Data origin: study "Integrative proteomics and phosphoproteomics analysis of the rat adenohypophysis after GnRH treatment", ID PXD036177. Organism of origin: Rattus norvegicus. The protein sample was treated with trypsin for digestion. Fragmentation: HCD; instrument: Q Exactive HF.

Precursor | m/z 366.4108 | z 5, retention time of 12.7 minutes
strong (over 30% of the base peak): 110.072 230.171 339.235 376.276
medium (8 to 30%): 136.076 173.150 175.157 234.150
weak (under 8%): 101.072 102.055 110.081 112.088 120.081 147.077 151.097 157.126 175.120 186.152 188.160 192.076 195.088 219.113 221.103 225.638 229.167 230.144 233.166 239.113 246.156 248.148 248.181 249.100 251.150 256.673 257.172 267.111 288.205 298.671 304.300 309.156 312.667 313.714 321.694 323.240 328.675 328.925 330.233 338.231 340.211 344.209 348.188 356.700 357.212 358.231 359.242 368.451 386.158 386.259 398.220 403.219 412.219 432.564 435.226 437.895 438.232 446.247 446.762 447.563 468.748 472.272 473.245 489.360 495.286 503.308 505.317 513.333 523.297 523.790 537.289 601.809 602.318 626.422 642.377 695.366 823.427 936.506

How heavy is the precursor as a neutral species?
Subtract 1.00728 from the m/z and multiply the result by 5: 1827.018 Da.

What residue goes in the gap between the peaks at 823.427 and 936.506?
The peaks are 113.079 apart, matching leucine or isoleucine (L/I) with residue mass 113.084.

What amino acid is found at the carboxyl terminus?
K (lysine).

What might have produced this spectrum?
[+229.1629]-QHEAQLHEHIK[+229.1629]
Confidence: 0.99

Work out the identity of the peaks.
230.171 cleaved tag; 110.072 Imm-H; 376.276 y1; 489.360 y2; 358.231 b1; 312.667 b3 2+; 412.219 b5 2+; 348.188 b4 2+; 102.055 Imm-E; 248.148 b2 2+; 495.286 b2; 446.762 y5 2+; 601.809 b8 2+; 330.233 a1; 537.289 b7 2+; 101.072 Imm-Q; 936.506 b6; 695.366 b4; 626.422 y3; 403.219 b5-H2O 2+; 313.714 y3 2+; 823.427 b5; 503.308 y6 2+

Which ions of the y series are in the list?
y1, y2, y3, y5 and y6.